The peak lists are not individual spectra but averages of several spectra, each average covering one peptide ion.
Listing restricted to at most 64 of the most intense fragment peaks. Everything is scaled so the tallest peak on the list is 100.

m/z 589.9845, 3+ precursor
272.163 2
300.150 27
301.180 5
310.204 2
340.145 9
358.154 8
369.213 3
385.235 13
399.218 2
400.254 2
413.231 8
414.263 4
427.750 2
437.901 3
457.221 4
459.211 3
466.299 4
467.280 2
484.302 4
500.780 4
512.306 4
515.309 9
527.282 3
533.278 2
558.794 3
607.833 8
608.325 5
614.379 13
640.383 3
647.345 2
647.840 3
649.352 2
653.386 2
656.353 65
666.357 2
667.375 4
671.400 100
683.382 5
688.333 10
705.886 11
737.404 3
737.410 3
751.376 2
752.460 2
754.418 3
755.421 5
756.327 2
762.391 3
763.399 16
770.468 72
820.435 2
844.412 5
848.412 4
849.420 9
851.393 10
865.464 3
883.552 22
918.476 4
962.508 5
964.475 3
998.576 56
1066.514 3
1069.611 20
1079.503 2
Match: EIDVPVDFVAPTRPGR (fairly confident)
PTMs: none | Elemental formula: C79H126N22O24 | Explained intensity: 25% | Bond coverage: 7 of 15 | Order not fixed by the main ion series: E1-I2, V6-D7, F8-V9, P11-R16
Annotation:
- 340.15: b3-H2O
- 358.15: b3
- 369.21: VAPT internal
- 457.22: b4
- 459.21: PVDF internal
- 467.28: y4-H2O
- 500.78: y9++
- 607.83: y11++
- 608.33: y11++ 13C
- 647.35: y12-H2O++
- 647.84: y12-NH3++
- 656.35: y12++
- 666.36: y6-NH3
- 683.38: y6
- 705.89: y13++
- 737.40: y7-NH3
- 754.42: y7
- 763.40: y14++

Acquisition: Source species: Zea mays. The peptide ions were fragmented by CID.